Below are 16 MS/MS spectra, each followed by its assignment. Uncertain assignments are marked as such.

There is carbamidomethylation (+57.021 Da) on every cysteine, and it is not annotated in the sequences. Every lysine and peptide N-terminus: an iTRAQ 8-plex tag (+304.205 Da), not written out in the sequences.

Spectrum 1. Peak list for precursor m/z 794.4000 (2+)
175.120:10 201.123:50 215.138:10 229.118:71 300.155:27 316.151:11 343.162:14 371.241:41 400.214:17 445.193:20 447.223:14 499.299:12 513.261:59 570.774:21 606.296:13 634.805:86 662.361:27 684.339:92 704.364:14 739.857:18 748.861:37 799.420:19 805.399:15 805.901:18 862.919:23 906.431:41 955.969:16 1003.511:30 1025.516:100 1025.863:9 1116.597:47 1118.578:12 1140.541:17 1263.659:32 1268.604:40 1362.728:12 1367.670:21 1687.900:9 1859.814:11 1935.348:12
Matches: not identified

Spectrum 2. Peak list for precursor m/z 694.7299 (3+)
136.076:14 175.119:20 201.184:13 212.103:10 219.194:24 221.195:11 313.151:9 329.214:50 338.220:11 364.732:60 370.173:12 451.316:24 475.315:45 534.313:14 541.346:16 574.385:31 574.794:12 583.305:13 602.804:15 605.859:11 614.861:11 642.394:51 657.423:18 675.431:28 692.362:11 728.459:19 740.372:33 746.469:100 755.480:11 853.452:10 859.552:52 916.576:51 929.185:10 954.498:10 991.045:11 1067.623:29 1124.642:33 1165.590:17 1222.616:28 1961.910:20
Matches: none found

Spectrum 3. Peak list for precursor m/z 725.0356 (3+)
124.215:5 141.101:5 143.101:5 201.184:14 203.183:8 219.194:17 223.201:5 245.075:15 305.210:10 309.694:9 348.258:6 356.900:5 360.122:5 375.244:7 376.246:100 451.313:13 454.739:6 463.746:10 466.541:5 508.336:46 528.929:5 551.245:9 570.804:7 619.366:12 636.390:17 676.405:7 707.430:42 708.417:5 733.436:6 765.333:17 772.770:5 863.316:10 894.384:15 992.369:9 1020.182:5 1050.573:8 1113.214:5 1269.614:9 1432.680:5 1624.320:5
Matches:
1. APPS(+79.97)ETGVDEVAQGK | low
2. APPSET(+79.97)GVDEVAQGK | very low
Peak identities, assuming the first:
DE internal	245.075
intact tag	305.210
b1	376.246
y1	451.313
y2	508.336
y3-NH3	619.366
y3	636.390
y4	707.430
y7	1050.573
b10-H3PO4	1269.614

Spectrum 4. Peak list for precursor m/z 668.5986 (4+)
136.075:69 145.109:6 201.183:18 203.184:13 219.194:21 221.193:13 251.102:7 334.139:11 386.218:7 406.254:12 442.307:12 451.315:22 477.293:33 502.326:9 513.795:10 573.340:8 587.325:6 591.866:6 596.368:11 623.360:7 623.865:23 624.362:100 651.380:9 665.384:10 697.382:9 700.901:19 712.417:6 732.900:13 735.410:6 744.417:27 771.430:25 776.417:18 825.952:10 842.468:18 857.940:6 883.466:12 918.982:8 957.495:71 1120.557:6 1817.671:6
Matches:
1. TAFFADYSAM(+15.99)TM(+15.99)DKK | high
Peak identities:
Imm-Y	136.075
YS internal	251.102
FAD internal	334.139
b1	406.254
y2(2+)	442.307
y1	451.315
b2	477.293
y4(2+)	573.340
y5-CH4SO(2+)	591.866
a3	596.368
y5(2+)	623.865
b3	624.362
y6-CH4SO(2+)	665.384
y6(2+)	697.382
y7-CH4SO(2+)	700.901
y7(2+)	732.900
y8-CH4SO(2+)	744.417
b4	771.430
y8(2+)	776.417
y9-CH4SO(2+)	825.952
b5	842.468
y9(2+)	857.940
b6	957.495
b7	1120.557

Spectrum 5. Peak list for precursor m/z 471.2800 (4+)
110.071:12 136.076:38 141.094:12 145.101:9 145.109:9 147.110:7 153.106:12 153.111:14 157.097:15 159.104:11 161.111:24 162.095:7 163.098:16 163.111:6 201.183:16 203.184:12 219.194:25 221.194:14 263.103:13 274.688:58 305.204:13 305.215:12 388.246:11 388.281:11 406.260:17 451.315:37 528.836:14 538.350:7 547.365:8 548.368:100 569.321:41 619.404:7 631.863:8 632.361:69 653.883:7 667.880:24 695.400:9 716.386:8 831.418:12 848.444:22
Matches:
1. TYFDKAPK | high
Peak identities:
Imm-Y	136.076
FD internal	263.103
y2(2+)	274.688
intact tag	305.215
b1	406.260
y1	451.315
y2	548.368
b2	569.321
y3	619.404
b5(2+)	632.361
b6(2+)	667.880
FDK internal	695.400
b3	716.386
b4	831.418

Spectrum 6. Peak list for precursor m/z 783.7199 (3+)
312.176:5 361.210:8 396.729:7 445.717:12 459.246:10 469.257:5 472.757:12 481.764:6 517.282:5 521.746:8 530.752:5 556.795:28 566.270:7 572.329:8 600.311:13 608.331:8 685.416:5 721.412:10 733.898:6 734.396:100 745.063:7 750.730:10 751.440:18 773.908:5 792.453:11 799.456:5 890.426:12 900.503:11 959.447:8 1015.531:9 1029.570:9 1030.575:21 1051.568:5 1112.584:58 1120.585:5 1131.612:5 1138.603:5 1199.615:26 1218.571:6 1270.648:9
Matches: no confident match

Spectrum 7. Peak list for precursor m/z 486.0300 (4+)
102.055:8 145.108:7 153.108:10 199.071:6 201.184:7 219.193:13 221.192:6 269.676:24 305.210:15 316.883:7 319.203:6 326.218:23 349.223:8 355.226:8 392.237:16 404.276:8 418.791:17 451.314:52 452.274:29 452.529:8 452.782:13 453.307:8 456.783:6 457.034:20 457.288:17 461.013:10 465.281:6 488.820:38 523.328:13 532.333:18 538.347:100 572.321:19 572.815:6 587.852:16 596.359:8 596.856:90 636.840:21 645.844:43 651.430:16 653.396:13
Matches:
1. VKS(+79.97)ASELSK | fairly high
2. VKSAS(+79.97)ELSK | very low
Peak identities, assuming the first:
Imm-E	102.055
y2(2+)	269.676
intact tag	305.210
y3(2+)	326.218
b1	404.276
b2(2+)	418.791
y1	451.314
b4-H3PO4(2+)	488.820
b5-H3PO4(2+)	532.333
y2	538.347
b5-H2O(2+)	572.321
b5-NH3(2+)	572.815
b6-H3PO4(2+)	596.856
b6-H2O(2+)	636.840
b6(2+)	645.844
y3	651.430
b7-H3PO4(2+)	653.396

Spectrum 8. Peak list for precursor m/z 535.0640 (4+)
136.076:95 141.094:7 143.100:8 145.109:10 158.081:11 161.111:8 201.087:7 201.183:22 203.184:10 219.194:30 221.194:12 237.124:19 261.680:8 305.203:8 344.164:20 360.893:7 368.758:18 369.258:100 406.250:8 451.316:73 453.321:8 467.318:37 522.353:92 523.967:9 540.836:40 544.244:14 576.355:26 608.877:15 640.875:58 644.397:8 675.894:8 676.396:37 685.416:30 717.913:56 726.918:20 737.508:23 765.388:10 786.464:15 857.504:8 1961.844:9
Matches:
1. KPVM(+15.99)AEATYAK | high
Peak identities:
Imm-Y	136.076
AE internal	201.087
y2(2+)	261.680
PVM(+15.99) internal	344.164
b1(2+)	369.258
y1	451.316
b3(2+)	467.318
y2	522.353
b4(2+)	540.836
PVM(+15.99)AE internal	544.244
b5(2+)	576.355
b6(2+)	640.875
b7(2+)	676.396
y3	685.416
b8-H2O(2+)	717.913
b8(2+)	726.918
b1	737.508
y4	786.464
y5	857.504

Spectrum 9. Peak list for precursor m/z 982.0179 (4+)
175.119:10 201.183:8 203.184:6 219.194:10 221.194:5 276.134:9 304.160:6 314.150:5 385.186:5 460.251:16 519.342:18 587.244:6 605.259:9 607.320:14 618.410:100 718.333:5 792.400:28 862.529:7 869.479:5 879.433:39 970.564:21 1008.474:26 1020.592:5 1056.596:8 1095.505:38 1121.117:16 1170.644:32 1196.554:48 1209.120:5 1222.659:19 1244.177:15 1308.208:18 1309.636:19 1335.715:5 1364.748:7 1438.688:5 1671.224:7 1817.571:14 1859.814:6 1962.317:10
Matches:
1. TLVPFSASDITAKGDEVFQLTSESGQFGVER with an M+1 precursor | high
Peak identities:
y1	175.119
FQ internal	276.134
y2	304.160
y4	460.251
b2	519.342
PFSASD internal	605.259
y5	607.320
b3	618.410
y7	792.400
b5	862.529
y8	879.433
b13(2+)	970.564
y9	1008.474
b7	1020.592
b15(2+)	1056.596
y10	1095.505
b16(2+)	1121.117
b17(2+)	1170.644
y11	1196.554
y19(2+)	1209.120
b9	1222.659
b18(2+)	1244.177
b19(2+)	1308.208
y12	1309.636
b20(2+)	1364.748

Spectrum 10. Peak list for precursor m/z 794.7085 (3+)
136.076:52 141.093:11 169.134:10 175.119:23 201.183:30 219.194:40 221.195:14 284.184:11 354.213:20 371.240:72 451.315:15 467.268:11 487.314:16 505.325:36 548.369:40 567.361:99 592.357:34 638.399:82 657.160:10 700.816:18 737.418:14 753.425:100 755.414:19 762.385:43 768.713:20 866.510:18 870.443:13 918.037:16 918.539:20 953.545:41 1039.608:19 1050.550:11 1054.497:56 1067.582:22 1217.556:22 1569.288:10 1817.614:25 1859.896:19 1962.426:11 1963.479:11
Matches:
1. SISYDS(+79.97)DYNSLDAPVPVR | high
Peak identities:
Imm-Y	136.076
y1	175.119
y5(2+)	284.184
y3-NH3	354.213
y3	371.240
b2-H2O	487.314
b2	505.325
y5	567.361
b3	592.357
y6	638.399
b4-H2O	737.418
y7	753.425
y8	866.510
b5	870.443
y9	953.545
y10-NH3	1050.550
b7-H3PO4	1054.497
y10	1067.582
b8-H3PO4	1217.556

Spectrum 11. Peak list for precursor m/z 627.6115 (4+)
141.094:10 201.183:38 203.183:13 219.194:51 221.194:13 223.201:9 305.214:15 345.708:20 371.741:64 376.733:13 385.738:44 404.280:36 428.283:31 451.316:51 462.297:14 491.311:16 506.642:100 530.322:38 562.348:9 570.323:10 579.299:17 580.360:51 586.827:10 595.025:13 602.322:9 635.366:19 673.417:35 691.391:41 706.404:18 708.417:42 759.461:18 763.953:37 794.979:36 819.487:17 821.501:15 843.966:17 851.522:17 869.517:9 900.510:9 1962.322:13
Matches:
1. VSIS(+79.97)PISKDAIQEK | high
Peak identities:
intact tag	305.214
y3-H2O(2+)	345.708
b1	404.280
y1	451.316
b2	491.311
y2-H2O	562.348
y2	580.360
SKD internal	635.366
b4-H3PO4	673.417
y3-NH3	691.391
SKDA internal	706.404
y3	708.417
b9-H3PO4(2+)	759.461
y8(2+)	763.953
b10-H3PO4(2+)	794.979
y4	821.501
b10(2+)	843.966
b11-H3PO4(2+)	851.522
b11(2+)	900.510

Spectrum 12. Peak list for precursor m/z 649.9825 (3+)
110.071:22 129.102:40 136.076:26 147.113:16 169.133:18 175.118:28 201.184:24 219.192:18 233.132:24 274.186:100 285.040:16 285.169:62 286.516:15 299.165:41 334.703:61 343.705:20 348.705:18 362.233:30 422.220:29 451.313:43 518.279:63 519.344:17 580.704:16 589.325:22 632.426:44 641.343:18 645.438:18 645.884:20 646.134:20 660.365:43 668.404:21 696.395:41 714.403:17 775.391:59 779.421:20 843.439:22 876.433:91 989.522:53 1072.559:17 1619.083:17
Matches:
1. GSS(+79.97)PVM(+15.99)ITDALSDVR | fairly high
2. GS(+79.97)SPVM(+15.99)ITDALSDVR | very low
Peak identities, assuming the first:
y1	175.118
y2	274.186
b1	362.233
y5	589.325
y6	660.365
b5-H3PO4	714.403
y7	775.391
y8	876.433
y9	989.522
y10-CH4SO	1072.559

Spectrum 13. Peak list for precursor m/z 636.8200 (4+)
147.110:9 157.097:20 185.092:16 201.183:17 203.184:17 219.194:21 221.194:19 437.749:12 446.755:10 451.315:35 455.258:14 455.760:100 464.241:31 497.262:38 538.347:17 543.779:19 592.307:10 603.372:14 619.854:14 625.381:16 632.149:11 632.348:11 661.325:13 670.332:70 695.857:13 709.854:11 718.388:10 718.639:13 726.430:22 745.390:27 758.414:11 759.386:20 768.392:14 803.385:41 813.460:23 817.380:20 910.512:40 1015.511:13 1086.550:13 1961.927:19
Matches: none found

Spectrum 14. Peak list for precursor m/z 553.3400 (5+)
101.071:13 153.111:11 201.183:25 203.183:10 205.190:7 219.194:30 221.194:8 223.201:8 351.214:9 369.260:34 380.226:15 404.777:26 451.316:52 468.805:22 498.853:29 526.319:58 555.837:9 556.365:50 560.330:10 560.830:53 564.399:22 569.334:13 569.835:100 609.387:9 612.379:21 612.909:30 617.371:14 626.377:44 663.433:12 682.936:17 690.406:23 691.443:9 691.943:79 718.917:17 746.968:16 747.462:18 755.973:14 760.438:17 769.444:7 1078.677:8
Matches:
1. KAQDSLQGTLDKLK with an M+1 precursor | high
Peak identities:
Imm-Q	101.071
b1(2+)	369.260
b2(2+)	404.777
y1	451.316
b3(2+)	468.805
y3(2+)	498.853
b4(2+)	526.319
y4(2+)	556.365
b5-H2O(2+)	560.830
y2	564.399
b5(2+)	569.835
y5(2+)	612.909
b6-H2O(2+)	617.371
b6(2+)	626.377
y6(2+)	663.433
y7-H2O(2+)	682.936
b7(2+)	690.406
y7(2+)	691.943
b8(2+)	718.917
y8-H2O(2+)	746.968
y8-NH3(2+)	747.462
y8(2+)	755.973
b9-H2O(2+)	760.438
b9(2+)	769.444

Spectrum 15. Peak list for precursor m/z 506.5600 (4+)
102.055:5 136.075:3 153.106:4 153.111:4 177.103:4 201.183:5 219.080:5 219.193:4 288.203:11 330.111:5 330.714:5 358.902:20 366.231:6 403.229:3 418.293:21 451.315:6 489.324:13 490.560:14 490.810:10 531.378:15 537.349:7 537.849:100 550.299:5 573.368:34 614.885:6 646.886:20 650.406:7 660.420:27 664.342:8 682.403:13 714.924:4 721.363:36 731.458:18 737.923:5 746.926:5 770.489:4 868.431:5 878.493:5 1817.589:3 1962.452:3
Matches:
1. LLEAM(+15.99)APGIISRK | high
Peak identities:
Imm-E	102.055
AM(+15.99) internal	219.080
y7(3+)	358.902
b1	418.293
y1	451.315
y6(2+)	489.324
precursor-CH4SO(4+)	490.560
precursor-CH4SO(4+) M+1	490.810
b2	531.378
y7(2+)	537.849
y8(2+)	573.368
y9-CH4SO(2+)	614.885
y9(2+)	646.886
y10-CH4SO(2+)	650.406
b3	660.420
y10(2+)	682.403
y11-CH4SO(2+)	714.924
b4	731.458
y11-H2O(2+)	737.923
y11(2+)	746.926
b5	878.493

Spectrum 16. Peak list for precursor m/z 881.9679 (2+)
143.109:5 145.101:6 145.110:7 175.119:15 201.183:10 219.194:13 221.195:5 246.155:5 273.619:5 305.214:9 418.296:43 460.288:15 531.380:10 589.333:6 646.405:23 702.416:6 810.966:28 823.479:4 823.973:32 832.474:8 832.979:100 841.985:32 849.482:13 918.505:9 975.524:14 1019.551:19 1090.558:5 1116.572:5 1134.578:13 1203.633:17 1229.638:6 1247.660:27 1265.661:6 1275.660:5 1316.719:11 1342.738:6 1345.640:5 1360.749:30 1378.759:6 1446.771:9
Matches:
1. ILDTS(+79.97)FLETIAR | fairly high
Peak identities:
y1	175.119
y2	246.155
intact tag	305.214
b1	418.296
y4	460.288
b2	531.380
y5	589.333
b3	646.405
y6	702.416
precursor-H3PO4(2+)	832.979
y7	849.482
y8-H3PO4	918.505
y9-H3PO4	1019.551
y10-H3PO4	1134.578
y11-H3PO4	1247.660
y11	1345.640

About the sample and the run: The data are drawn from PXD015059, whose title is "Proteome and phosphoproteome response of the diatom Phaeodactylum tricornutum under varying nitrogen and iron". Derived from Phaeodactylum tricornutum. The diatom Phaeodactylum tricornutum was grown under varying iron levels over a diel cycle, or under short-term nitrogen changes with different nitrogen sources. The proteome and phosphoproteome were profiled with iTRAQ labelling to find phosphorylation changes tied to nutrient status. Source instrument: LTQ Orbitrap Velos.